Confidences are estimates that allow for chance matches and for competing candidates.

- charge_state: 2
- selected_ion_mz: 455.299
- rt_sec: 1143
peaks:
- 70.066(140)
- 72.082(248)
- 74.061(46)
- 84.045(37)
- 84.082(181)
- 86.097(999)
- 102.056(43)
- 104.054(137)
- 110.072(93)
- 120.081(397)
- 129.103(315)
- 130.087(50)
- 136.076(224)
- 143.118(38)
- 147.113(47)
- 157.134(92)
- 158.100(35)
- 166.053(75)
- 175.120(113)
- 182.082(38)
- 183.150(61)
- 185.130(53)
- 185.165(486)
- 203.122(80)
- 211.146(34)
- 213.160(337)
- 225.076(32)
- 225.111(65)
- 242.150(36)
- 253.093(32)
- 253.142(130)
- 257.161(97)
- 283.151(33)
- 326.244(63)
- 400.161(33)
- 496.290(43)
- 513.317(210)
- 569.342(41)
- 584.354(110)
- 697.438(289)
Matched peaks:
175.120 y1+ +R
513.317 y5+
257.161 y5++
584.354 y6+ +A
697.438 y7+ +L
213.160 b2+ +IV
326.244 b3+ +L
496.290 y5-NH3+
185.165 a2+
157.134 internal LA-CO
183.150 internal PI-CO
185.130 internal LA
211.146 internal PI
242.150 internal IGA
70.066 imm. P
72.082 imm. V
86.097 imm. L/I
Peptide matches:
1. IVLAPIGAR - probable
Monoisotopic mass: 908.5807 Da; Bond coverage: 4 of 8; Source protein: Uncharacterized protein (NITMOv2_1145, A0A0K2G9C9); Neutral mass: 908.583 Da

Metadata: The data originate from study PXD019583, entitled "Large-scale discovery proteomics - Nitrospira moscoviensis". Species sampled: Nitrospira moscoviensis. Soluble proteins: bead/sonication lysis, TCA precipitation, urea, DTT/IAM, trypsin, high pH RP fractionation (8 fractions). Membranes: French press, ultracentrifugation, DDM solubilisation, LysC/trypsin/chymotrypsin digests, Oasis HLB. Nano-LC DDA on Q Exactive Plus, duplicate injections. Sample conditions: strain: M-1; genome: NZ_CP011801.1; material: cells; medium: NOB mineral salts medium with nitrite; setting: membrane bioreactor, steady state; extract: membrane protein fraction (DDM solubilised). Cleaved with trypsin.